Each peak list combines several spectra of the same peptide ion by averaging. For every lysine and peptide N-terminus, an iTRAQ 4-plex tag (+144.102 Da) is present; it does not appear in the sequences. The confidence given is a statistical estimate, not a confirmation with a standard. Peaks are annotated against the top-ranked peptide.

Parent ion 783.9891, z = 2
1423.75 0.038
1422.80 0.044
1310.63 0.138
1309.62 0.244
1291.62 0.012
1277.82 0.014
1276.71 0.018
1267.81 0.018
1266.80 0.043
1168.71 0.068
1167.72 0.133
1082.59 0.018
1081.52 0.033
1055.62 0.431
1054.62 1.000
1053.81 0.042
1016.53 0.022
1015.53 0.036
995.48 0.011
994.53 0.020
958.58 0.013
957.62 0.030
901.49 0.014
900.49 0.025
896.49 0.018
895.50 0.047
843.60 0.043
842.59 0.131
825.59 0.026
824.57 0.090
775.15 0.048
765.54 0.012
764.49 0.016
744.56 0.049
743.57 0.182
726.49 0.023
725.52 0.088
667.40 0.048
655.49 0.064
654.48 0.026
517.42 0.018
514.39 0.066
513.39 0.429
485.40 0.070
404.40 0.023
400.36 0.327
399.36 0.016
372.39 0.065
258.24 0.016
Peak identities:
| m/z | ion |
|---|---|
| 404.40 | y2 +LK |
| 517.42 | y3 +I |
| 743.57 | y5 +PE |
| 842.59 | y6 +V |
| 957.62 | y7 +D |
| 1054.62 | y8 +P |
| 1167.72 | y9 +L |
| 1266.80 | y10 +V |
| 400.36 | b3 +GVV |
| 513.39 | b4 +L |
| 725.52 | b6 +PD |
| 824.57 | b7 +V |
| 372.39 | a3 |
| 485.40 | a4 |
| 775.15 | parent-H2O^2+ |
| 514.39 | b4 isotope |
| 744.56 | y5 isotope |
| 843.60 | y6 isotope |
| 958.58 | y7 isotope |
| 1055.62 | y8 isotope |
| 1168.71 | y9 isotope |
| 1267.81 | y10 isotope |
Proposed sequence: GVVLPDVPEILK, probability 99%
Modifications: only the fixed ones
Theoretical neutral mass: 1565.9636 Da
Bonds covered: 8 of 11
Protein match: Ferredoxin--nitrite reductase, chloroplastic (NIR1, Q39161)
Order not shown by the fragments: G1-V2, P8-E9, L11-K12

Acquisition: Sample organism: Arabidopsis thaliana. Fragmentation mode: CID. Low-resolution MS/MS; allow 0.5 m/z on fragment masses.